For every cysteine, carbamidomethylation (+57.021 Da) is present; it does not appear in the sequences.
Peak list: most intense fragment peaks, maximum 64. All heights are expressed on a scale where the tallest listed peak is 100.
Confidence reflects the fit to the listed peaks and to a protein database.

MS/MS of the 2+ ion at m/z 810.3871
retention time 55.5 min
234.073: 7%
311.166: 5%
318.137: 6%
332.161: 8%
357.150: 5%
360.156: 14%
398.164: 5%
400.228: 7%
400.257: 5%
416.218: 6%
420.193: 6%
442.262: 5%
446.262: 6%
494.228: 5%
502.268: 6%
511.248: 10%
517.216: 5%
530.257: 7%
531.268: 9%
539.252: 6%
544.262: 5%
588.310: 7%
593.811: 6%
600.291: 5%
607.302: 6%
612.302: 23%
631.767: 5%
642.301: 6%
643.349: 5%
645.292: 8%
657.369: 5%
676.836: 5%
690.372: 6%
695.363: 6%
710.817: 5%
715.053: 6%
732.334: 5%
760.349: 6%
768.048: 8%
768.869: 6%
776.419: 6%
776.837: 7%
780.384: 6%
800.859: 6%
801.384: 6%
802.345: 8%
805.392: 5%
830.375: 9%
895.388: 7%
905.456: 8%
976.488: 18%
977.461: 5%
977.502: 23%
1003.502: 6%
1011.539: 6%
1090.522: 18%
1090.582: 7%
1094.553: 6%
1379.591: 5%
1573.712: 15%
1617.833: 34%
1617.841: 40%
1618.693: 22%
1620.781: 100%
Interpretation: LMDAVDSYIPDPQR
Confidence in the match: 0.99
Mods: none
Matched intensity: 17%
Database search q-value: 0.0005
Neutral mass: 1618.760 Da
Cleavage: one end was not made by the enzyme
Order not shown by the fragments: L1-D3, A4-V5, P10-D11, P12-R14
Matched peaks: {"y5": 612.302, "y9": 1090.522, "b3": 360.156, "a3": 332.161, "b6": 645.292, "b5": 530.257, "y3": 400.228, "b8": 895.388, "a5": 502.268, "prec-H2O²⁺": 801.384, "b7": 732.334}

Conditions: The proteins were cleaved with trypsin.